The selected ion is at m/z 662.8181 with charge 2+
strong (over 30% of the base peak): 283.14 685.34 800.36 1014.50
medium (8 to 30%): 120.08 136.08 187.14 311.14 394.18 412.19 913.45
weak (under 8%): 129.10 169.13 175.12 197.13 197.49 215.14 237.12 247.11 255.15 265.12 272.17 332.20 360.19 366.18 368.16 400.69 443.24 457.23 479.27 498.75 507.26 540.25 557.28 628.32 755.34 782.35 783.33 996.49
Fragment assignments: y1 +R at 175.12, y2 +P at 272.17, y4 +GN at 443.24, y5 +N at 557.28, y6 +A at 628.32, y7 +G at 685.34, y8 +N[+0.9840] at 800.36, y8(2+) at 400.69, y9 +I at 913.45, y9(2+) at 457.23, y10 +T at 1014.50, b2 +FY at 311.14, b3 +T at 412.19, y2-17 at 255.15, y5-17 at 540.25, y8-17 at 783.33, y10-18 at 996.49, y10-18(2+) at 498.75, b3-18 at 394.18, b4-18 at 507.26, a2 at 283.14, internal TI-28 at 187.14, internal TI-18 at 197.13, internal TI at 215.14, internal YT-28 at 237.12, internal YT-18 at 247.11, internal YT at 265.12, imm(F) at 120.08, imm(Y) at 136.08
Proposed peptides: {"FYTIN[+0.9840]GANGNPR": "99%"}
Explained intensity: 94%
Cleavages seen: 9 of 11
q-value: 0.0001
Species: Sordaria macrospora
Measured neutral mass: 1323.622 Da
Residues whose order the peaks leave open: F1-Y2, G9-N10

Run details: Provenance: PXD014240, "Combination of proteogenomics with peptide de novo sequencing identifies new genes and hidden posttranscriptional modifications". The analysed material came from Sordaria macrospora. Enzyme used for proteolysis: trypsin.